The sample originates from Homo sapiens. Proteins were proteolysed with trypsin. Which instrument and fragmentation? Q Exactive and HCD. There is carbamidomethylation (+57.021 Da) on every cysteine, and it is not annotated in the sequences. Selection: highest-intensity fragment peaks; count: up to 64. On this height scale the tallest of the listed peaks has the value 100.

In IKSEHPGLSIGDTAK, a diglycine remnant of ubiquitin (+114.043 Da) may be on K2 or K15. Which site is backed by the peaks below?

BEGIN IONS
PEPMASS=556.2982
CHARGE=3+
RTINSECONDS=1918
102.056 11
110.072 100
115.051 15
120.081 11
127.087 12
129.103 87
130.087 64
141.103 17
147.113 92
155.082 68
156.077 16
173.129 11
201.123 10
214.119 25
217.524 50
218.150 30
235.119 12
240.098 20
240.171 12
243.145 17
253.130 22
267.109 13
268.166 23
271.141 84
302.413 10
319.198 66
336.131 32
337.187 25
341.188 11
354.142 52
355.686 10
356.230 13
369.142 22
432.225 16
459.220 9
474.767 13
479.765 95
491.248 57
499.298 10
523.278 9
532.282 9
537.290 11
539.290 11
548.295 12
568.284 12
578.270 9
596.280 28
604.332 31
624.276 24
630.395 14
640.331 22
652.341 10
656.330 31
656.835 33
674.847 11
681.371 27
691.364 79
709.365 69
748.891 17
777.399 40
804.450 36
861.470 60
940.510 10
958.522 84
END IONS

With the modification on K2 there is a fit to y1 at 147.113, y10^2 at 479.765 and y10 at 958.522; with it on K15 there is not. IK(+114.04)SEHPGLSIGDTAK, modified at K2.

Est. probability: 99%
Peak annotations: 102.056 is imm E, 110.072 is imm H, 127.087 is int. PG-28, 129.103 is y1-18, 130.087 is y1-17, 147.113 is y1, 155.082 is int. PG, 201.123 is y2-17, 218.150 is y2, 235.119 is int. HP, 267.109 is int. EH, 268.166 is int. PGL, 319.198 is y3, 336.131 is int. SEH-18, 354.142 is int. SEH, 356.230 is b2, 432.225 is b7^2, 459.220 is int. K(+114.04)SE, 479.765 is y10^2, 491.248 is y5, 523.278 is b9-18^2, 532.282 is b9^2, 539.290 is y11-18^2, 548.295 is y11^2, 596.280 is int. K(+114.04)SEH, 604.332 is y6, 656.330 is y13^2, 656.835 is y13^2+i, 674.847 is b12^2, 681.371 is a5, 691.364 is y7, 709.365 is b5, 777.399 is y14^2, 804.450 is y8, 861.470 is y9, 940.510 is y10-18, 958.522 is y10